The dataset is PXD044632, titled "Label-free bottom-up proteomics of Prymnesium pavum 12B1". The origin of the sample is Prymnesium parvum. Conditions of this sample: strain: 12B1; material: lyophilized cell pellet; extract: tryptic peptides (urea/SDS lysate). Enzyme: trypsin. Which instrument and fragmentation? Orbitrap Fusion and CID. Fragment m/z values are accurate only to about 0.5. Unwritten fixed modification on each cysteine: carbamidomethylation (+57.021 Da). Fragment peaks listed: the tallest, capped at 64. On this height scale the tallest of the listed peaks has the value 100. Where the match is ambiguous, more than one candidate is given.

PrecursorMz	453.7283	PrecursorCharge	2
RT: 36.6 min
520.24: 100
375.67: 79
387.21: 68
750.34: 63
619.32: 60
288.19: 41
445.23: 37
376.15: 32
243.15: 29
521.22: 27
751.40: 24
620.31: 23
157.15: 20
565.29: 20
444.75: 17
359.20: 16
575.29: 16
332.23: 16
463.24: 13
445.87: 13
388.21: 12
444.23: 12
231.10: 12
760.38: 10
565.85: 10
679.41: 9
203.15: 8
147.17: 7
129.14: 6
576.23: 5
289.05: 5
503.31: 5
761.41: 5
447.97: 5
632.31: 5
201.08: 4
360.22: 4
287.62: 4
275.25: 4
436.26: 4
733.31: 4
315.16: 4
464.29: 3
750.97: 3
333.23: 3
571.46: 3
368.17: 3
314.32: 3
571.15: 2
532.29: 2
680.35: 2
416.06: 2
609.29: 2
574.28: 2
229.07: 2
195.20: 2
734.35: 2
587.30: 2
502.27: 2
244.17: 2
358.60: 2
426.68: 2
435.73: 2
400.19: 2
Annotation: y1-H2O 129.14, y1 147.17, y2-NH3 201.08, y3 275.25, b3 288.19, p-H2O++ 444.75, y6 619.32, y6 M+1 620.31, b6 632.31, b8 760.38, b8 M+1 761.41
Interpretation: ESAKESGAK
Confidence in the match: 0.35
Close rivals: GVSSSSSPAK, probability 0.10
Another sequence also explains some of the peaks.